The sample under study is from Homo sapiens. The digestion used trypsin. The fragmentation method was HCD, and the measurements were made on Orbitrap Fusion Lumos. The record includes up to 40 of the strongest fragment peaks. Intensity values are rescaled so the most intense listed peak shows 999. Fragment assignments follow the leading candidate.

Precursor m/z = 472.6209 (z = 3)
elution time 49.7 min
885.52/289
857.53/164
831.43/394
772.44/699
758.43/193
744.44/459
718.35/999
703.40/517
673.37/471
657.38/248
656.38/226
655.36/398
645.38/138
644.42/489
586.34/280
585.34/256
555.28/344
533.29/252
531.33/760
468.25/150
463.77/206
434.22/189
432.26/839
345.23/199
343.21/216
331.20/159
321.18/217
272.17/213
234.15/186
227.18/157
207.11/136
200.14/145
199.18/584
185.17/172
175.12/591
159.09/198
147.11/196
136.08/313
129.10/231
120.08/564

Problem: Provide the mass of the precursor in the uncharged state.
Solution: Result 1414.841 Da; calc: (m/z − 1.00728) × 3.

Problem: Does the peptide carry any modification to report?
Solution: No.

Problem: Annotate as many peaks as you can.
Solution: y1 (175.12); y3 (345.23); y4 (432.26); y5 (531.33); y6 (644.42); b6 (673.37); b7 (772.44); b8 (885.52); b6-H2O (655.36); a7 (744.44); a8 (857.53)

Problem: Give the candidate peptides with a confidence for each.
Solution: RLQTSSVLVSGLR [almost certain, 99%]

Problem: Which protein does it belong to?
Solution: Ubiquitin-like modifier-activating enzyme 1 (UBA1, P22314), residues 69 to 81.

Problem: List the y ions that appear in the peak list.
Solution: y1, y3, y4, y5 and y6.